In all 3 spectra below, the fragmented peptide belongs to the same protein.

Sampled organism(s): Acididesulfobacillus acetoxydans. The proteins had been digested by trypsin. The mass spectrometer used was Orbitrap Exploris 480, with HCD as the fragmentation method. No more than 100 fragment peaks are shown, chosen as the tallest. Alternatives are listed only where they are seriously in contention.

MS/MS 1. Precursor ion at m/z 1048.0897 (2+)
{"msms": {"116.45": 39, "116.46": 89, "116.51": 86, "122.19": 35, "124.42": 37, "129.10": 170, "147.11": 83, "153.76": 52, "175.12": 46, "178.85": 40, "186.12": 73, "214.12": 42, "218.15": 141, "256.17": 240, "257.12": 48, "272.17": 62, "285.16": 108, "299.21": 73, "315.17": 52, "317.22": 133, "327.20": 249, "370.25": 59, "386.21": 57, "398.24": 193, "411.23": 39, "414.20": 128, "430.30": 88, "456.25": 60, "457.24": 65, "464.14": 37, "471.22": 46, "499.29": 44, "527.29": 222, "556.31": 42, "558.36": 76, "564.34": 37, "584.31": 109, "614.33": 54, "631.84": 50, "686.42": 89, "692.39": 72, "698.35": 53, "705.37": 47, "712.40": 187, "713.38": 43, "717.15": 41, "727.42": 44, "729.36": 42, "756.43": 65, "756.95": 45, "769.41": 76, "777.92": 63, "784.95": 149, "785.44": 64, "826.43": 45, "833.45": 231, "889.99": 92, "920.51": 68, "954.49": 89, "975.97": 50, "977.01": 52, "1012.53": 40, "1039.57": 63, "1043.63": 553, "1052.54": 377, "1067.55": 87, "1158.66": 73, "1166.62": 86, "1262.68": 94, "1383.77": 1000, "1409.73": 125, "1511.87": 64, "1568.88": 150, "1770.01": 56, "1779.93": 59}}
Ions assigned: 129.10 -> y1-H2O, 147.11 -> y1, 186.12 -> int GK, 218.15 -> y2, 256.17 -> b3, 257.12 -> int QQ, 315.17 -> int EGK, 317.22 -> y3, 327.20 -> b4, 386.21 -> int AEGK, 398.24 -> b5, 430.30 -> y4, 499.29 -> a6, 527.29 -> b6, 556.31 -> a7, 558.36 -> y5, 584.31 -> b7, 631.84 -> b13^2+, 686.42 -> y6, 692.39 -> y12^2+, 698.35 -> int PQDPLF, 705.37 -> b14^2+, 712.40 -> b8, 727.42 -> int PLFQQI, 756.43 -> y13^2+, 769.41 -> b15^2+, 784.95 -> y14^2+, 833.45 -> b16^2+, 889.99 -> b17^2+, 920.51 -> y17^2+, 1039.57 -> precursor-NH3^2+, 1043.63 -> y9, 1052.54 -> b11, 1158.66 -> y10, 1262.68 -> b13, 1383.77 -> y12, 1409.73 -> b14, 1511.87 -> y13, 1568.88 -> y14
Suggested sequence: AALAAEGKPQDPLFQQIVAK
Reliability: 0.99

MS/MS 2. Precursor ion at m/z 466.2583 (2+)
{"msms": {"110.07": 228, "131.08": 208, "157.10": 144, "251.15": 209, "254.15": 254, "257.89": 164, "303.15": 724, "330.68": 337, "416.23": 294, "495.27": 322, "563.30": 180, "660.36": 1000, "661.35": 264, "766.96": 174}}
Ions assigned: 110.07 -> immonium H, 131.08 -> a2, 251.15 -> int LH, 254.15 -> b3-H2O, 303.15 -> y2, 330.68 -> y5^2+, 416.23 -> y3, 495.27 -> int PFLH, 563.30 -> y4, 660.36 -> y5
Suggested sequence: ASLPFLHF
Reliability: 0.99

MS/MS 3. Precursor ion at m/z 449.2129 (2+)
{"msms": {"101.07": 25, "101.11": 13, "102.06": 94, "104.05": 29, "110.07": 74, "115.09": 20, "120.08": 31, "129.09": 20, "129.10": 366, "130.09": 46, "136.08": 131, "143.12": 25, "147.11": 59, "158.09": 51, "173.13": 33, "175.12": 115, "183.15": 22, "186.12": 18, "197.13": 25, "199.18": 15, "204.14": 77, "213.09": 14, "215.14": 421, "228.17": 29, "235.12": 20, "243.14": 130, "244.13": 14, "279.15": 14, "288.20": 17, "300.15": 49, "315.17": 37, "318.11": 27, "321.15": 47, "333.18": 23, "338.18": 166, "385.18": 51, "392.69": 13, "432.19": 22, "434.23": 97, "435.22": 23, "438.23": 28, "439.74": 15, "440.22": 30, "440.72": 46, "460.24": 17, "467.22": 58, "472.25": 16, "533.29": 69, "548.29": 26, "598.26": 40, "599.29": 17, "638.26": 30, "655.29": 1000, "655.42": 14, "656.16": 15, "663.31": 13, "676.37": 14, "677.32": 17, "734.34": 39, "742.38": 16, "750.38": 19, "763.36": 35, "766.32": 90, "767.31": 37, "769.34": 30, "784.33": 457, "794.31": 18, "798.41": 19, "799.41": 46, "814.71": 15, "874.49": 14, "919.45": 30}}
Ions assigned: 102.06 -> immonium E, 104.05 -> immonium M, 136.08 -> immonium Y, 158.09 -> y1-NH3, 175.12 -> y1, 215.14 -> a2, 243.14 -> b2, 300.15 -> b3, 318.11 -> int EGM, 321.15 -> y2-NH3, 338.18 -> y2, 467.22 -> y3, 598.26 -> y4, 638.26 -> y5-NH3, 655.29 -> y5, 766.32 -> y6-H2O, 767.31 -> y6-NH3, 784.33 -> y6
Suggested sequence: LEGMEYR
Reliability: 0.99

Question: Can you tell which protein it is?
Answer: Pyruvate:ferredoxin oxidoreductase (DEACI_1060, A0A8S0XVN2).

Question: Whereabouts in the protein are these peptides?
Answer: ASLPFLHF (163-170), LEGMEYR (733-739), AALAAEGKPQDPLFQQIVAK (934-953).

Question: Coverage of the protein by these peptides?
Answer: The protein has 1178 residues and they cover 35 of them (3%).